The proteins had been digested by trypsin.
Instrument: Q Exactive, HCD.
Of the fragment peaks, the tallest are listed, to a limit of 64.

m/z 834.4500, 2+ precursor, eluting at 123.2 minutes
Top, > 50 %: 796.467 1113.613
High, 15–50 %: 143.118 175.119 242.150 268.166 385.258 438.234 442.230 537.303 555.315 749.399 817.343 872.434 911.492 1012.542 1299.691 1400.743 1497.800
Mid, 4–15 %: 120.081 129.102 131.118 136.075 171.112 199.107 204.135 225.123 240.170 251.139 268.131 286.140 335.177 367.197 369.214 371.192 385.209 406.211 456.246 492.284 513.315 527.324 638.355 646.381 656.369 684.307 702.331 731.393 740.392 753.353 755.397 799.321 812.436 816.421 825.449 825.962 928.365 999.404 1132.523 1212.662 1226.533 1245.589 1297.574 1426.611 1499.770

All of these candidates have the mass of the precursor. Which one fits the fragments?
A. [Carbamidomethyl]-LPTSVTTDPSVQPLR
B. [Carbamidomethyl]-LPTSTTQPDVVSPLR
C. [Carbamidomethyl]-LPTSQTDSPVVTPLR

[Carbamidomethyl]-LPTSVTTDPSVQPLR, labeled A. Series b and y, matched ions: 18 for A, 11 for B and 12 for C.

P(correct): 0.85
Annotated peaks:
mz,ion
175.12,y1
385.26,y3
513.32,y4
796.47,y7
911.49,y8
1012.54,y9
1212.66,y11
1299.69,y12
1400.74,y13
1497.80,y14
749.40,y14 2+
171.11,b1
268.17,b2
369.21,b3
456.25,b4
555.32,b5
656.37,b6
872.43,b8
740.39,y14-H2O 2+
438.23,b4-H2O
537.30,b5-H2O
638.36,b6-H2O
143.12,a1
240.17,a2
527.32,a5
825.45,prec-H2O 2+
199.11,int(PT)
268.13,int(PTS-H2O)
286.14,int(PTS)
385.21,int(PTSV)